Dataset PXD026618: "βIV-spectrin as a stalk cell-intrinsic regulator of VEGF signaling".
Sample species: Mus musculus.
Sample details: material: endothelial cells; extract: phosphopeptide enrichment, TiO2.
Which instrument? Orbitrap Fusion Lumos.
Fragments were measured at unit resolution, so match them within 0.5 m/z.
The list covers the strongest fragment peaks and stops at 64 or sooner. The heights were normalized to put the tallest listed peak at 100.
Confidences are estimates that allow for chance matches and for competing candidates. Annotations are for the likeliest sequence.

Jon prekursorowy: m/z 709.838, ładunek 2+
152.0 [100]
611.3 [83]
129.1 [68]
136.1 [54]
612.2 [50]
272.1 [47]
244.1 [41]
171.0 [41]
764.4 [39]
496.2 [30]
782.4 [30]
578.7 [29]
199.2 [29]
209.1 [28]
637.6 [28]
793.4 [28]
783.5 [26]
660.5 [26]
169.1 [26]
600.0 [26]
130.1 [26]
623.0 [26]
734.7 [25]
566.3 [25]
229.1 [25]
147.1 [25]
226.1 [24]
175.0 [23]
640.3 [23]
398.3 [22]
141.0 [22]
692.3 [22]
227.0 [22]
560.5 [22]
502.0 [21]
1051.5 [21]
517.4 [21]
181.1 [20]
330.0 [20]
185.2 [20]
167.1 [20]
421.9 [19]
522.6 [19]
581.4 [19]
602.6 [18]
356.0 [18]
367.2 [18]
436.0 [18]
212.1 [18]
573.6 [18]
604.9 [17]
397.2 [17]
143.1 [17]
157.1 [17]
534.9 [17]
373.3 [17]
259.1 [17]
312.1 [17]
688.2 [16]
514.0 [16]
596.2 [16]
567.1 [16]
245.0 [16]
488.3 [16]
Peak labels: 175.0 = y_1+ | 272.1 = y_2+ | 514.0 = y_5+ | 611.3 = y_6+ | 660.5 = y_12++ | 171.0 = b_2+ | 157.1 = y_1-H2O+ | 496.2 = y_5-H2O+ | 793.4 = y_8-H3PO4+ | 1051.5 = y_10-H3PO4+ | 143.1 = a_2+
Possible peptides:
  VAVEELS[Phospho]PGGQPR 0.99
Calculated monoisotopic mass: 1417.6603 Da
Share of listed intensity explained: 21%
Protein's organism: Mus musculus
Observed mass: 1417.661 Da
Order not fixed by the main ion series: V3-S7, G9-Q11